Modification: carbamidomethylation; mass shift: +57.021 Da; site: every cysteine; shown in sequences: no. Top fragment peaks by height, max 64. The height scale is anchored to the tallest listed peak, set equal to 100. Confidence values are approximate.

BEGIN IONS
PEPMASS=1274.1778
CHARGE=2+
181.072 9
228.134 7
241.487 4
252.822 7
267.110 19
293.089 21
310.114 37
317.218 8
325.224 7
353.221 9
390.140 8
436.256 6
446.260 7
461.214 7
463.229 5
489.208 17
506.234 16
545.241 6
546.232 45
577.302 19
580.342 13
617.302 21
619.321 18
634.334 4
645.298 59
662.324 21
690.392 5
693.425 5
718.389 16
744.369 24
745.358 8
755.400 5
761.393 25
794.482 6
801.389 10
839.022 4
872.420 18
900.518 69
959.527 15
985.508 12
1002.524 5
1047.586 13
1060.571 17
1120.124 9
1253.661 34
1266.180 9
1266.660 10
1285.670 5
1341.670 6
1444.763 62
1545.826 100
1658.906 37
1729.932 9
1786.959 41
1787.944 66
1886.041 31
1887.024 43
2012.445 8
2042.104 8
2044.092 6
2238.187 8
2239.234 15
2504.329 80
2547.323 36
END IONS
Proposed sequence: (carb)-HEPVGVVGAITPWNFPLLMEGLK, 0.90
Elemental formula: C119H183N29O31S
Mass error: +2.2 ppm
Matched intensity: 46%
Taxon: Nematostella vectensis
Measured neutral mass: 2546.341 Da
Residues the ladder does not order: P3-V4, G5-V6, P12-N14, P16-L17, G21-K23
Fragment assignments:
* 181.072 = b1
* 228.134 = int VGA
* 310.114 = b2
* 317.218 = y3
* 353.221 = int PVGV
* 446.260 = y4
* 506.234 = b4
* 545.241 = b5-H2O
* 577.302 = y5
* 634.334 = a6
* 662.324 = b6
* 690.392 = y6
* 761.393 = b7
* 900.518 = y8
* 1002.524 = b10
* 1047.586 = y9
* 1444.763 = y12
* 1545.826 = y13
* 1658.906 = y14
* 1729.932 = y15
* 1786.959 = y16
* 1886.041 = y17
* 2042.104 = y19
* 2547.323 = p

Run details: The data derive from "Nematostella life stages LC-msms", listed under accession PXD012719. The origin of the sample is Nematostella vectensis. The peptides result from digestion with trypsin. Run on Q Exactive. The peak lists were processed by MaxQuant, which moves fragments of known charge to their 1+ m/z.